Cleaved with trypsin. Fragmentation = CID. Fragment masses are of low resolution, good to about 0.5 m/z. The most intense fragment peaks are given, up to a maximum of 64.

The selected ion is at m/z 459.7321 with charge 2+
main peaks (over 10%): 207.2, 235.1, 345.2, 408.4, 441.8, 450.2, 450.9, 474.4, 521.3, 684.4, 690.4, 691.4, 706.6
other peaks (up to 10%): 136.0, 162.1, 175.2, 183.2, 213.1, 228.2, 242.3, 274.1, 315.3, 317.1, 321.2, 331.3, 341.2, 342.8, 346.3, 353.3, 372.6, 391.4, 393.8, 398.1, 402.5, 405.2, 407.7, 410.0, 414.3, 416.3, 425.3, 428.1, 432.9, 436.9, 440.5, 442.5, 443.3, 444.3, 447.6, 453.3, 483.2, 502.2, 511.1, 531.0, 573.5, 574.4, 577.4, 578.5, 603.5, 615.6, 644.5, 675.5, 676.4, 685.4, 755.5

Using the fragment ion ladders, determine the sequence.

Converting the precursor at m/z 459.7321 (2+) to neutral mass gives 917.450 Da.

Starting from water plus a proton (19.018), the y series reads from the C-terminus:
y? 321.2: +302.2 = a gap, not read here
y? 408.4: +87.2 = S
y? 521.3: +112.9 = L/I
y? 684.4: +163.1 = Y
y? 755.5: +71.1 = A
Going from the last y ion to the whole peptide (MH+): 163.0 = Y

b ions: N-terminus first, starting mass one proton (1.007):
b? 235.1: +234.1 = a gap, not read here
b? 398.1: +163.0 = Y
b? 685.4: +287.3 = a gap consistent with M + R, or T + W
Interval from the last b ion to the full peptide (MH+ less H2O): 215.0 = a gap consistent with K/Q + S, or N + T

From b 685.4, y 321.2 and the neutral mass: 87.1 = S

Result: YAYLSS[gap 215.0], incomplete where a mass is shown. Leu and Ile weigh the same, so both are written L.

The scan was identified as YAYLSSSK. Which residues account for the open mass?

Gap 215.0 -> SK (215.127)
The peptide's calculated mass is 917.449 Da.

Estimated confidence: confident
Fragment ions: a2 (207.2), b2 (235.1), y3 (321.2), b3 (398.1), y4 (408.4), p-H2O(2+) (450.9), y5 (521.3), y6 (684.4), b6 (685.4), y7 (755.5)